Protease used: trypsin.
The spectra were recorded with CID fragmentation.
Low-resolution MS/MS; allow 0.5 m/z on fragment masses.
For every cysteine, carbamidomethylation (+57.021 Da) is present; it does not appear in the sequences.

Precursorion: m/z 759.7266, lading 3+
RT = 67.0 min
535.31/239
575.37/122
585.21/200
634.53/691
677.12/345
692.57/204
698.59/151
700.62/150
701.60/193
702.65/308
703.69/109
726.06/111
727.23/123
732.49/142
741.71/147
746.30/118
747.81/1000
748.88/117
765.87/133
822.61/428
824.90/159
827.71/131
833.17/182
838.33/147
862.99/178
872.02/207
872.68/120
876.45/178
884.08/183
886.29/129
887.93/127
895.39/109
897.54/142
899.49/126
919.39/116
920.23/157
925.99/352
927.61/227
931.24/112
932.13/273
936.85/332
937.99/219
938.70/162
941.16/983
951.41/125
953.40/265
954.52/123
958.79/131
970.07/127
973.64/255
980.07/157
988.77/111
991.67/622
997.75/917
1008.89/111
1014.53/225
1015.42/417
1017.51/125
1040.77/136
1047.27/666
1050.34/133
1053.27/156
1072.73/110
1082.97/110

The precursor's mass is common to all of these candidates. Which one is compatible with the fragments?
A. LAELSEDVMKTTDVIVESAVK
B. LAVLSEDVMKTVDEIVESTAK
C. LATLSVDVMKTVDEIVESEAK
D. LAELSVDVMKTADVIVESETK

B

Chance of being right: 0.99
Ions assigned: y6+ 634.53; b13++ 701.60; y13++ 726.06; y7+ 747.81; y7+ isotope 748.88; b15++ 822.61; b8+ 827.71; y15++ 833.17; b16++ 872.02; y8+ 876.45; y16++ 897.54; b17++ 936.85; y17++ 941.16; b18++ 980.07; y9+ 991.67; y18++ 997.75; y19++ 1047.27; y20++ 1082.97